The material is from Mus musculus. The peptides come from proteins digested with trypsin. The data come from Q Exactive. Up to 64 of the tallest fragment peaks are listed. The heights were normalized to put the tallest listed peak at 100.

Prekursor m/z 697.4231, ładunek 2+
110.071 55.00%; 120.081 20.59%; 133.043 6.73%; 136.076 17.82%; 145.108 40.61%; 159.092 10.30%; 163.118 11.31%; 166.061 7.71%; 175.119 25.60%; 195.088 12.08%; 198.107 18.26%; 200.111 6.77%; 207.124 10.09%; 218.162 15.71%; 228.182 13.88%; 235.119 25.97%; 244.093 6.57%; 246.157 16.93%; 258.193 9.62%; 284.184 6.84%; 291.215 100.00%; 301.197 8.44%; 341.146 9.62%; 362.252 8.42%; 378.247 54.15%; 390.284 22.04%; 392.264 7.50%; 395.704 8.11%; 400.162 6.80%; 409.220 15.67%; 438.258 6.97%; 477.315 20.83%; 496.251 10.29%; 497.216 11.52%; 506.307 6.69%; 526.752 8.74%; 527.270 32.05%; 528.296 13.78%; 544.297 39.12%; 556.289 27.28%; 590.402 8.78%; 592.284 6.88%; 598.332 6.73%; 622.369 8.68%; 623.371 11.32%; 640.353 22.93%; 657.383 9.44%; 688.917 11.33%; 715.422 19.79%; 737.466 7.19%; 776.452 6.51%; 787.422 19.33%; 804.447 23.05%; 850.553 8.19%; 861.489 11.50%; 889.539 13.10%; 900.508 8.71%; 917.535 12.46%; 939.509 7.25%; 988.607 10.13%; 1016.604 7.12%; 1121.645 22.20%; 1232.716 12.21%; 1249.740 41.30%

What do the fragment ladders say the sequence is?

The precursor, m/z 697.4231 with charge state 2+, has neutral mass 1392.832 Da.

y ladder (C-terminus first), start = water + proton (19.018):
y1 291.215: +272.197 = K(+144.10)
y2 378.247: +87.032 = S
y3 477.315: +99.068 = V
y4 590.402: +113.087 = L/I
y5 737.466: +147.064 = F
y6 850.553: +113.087 = L/I
Mass difference, last y ion to MH+: 543.29 = an unresolved gap

Series: b; read from: N-terminus; start: a proton (1.007):
b ion 544.297: +543.290 = an unresolved gap
b ion 657.383: +113.086 = L/I
b ion 804.447: +147.064 = F
b ion 917.535: +113.088 = L/I
b ion 1016.604: +99.069 = V
Remainder from the last b ion to MH+ minus water: 359.22 = maybe K(+144.10) + S; order not shown

Partial sequence: <543.290>LFLVSK[iTRAQ4plex]. L is written for L/I.

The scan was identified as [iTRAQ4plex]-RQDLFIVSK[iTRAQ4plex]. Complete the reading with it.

543.290 Da is [iTRAQ4plex]-RQD, whose residues add up to 543.289.
Calculated mass 1392.833 Da; observed 1392.832 Da.

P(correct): 0.99
Explained peaks: immonium F = 120.08 | tag ion = 145.11 | y1 = 291.22 | y2 = 378.25 | y3 = 477.32 | b3-NH3 = 527.27 | b3 = 544.30 | y4 = 590.40 | b4-NH3 = 640.35 | b4 = 657.38 | precursor-NH3^2 = 688.92 | y5 = 737.47 | a5 = 776.45 | b5-NH3 = 787.42 | b5 = 804.45 | y6 = 850.55 | a6 = 889.54 | b6-NH3 = 900.51 | b6 = 917.54 | a7 = 988.61 | b7 = 1016.60